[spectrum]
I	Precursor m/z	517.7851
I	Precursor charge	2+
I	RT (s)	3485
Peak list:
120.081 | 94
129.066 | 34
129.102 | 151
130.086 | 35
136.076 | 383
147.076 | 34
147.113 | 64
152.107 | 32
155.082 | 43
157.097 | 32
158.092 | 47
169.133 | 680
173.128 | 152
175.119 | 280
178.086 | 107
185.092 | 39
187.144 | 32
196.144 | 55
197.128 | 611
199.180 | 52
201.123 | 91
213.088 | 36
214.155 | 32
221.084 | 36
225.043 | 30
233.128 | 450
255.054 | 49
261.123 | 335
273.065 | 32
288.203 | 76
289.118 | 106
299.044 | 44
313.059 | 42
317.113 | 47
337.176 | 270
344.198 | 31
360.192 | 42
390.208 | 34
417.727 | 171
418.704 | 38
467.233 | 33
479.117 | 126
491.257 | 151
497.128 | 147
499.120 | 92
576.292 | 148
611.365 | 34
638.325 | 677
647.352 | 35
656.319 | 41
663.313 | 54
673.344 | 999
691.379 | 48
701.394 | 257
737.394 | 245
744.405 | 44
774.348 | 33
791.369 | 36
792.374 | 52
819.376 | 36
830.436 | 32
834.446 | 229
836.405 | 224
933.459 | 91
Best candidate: LSPVFTQSR, high, 99%
Modified residues: none; Chemical formula: C46H75N13O14; Monoisotopic mass: 1033.5556 Da; Precursor error: +0.0 ppm; Matched intensity: 25%; Backbone bonds with an ion: 6 of 8; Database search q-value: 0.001; From protein: Mitogen-activated protein kinase kinase kinase 1 (MAP3K1, Q13233); Location: 1042-1050; Stretches of unproven order: L1-S2, Q7-S8
Fragment annotation: 120.08 is imm F, 158.09 is y1-NH3, 173.13 is a2, 175.12 is y1, 201.12 is b2, 344.20 is int PVF, 360.19 is y6-H2O²⁺, 390.21 is y3, 417.73 is y7²⁺, 491.26 is y4, 638.33 is y5, 737.39 is y6, 834.45 is y7

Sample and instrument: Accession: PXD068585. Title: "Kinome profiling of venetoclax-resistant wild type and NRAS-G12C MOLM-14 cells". The sample was sourced from Homo sapiens. Recorded for this sample: strain: MOLM-14; material: cells; genotype: NRAS G12C; extract: multiplexed kinase inhibitor bead enrichment. Proteolytic enzyme: trypsin. Recorded with HCD fragmentation (instrument: Q Exactive HF).